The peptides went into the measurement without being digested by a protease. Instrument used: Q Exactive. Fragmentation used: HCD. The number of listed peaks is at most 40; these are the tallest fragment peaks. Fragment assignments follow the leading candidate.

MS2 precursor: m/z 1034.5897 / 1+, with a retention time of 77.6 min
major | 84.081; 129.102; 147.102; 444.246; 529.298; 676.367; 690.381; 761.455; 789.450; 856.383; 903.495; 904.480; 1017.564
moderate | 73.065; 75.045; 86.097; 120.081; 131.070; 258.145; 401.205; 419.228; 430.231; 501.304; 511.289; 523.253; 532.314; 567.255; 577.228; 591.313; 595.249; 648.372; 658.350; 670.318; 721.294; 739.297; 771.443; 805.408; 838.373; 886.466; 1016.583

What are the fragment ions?
258.15 = b2 +KE, 430.23 = b4 +TA, 529.30 = b5 +V, 676.37 = b6 +F, 789.45 = b7 +I, 903.50 = b8 +N, 511.29 = b5-H2O, 658.35 = b6-H2O, 771.44 = b7-H2O, 886.47 = b8-NH3, 501.30 = a5, 648.37 = a6, 761.46 = a7, 1016.58 = p-H2O, 1017.56 = p-NH3, 401.21 = internal-ETAV, 419.23 = internal-TAVF, 84.08 = immonium K-NH3, 86.10 = immonium L/I, 120.08 = immonium F

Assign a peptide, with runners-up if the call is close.
KETAVFINI
Chance of being right: 99%

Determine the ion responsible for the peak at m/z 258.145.
The ion b2 accounts for m/z 258.145: the first 2 residues (KE), charge 1+.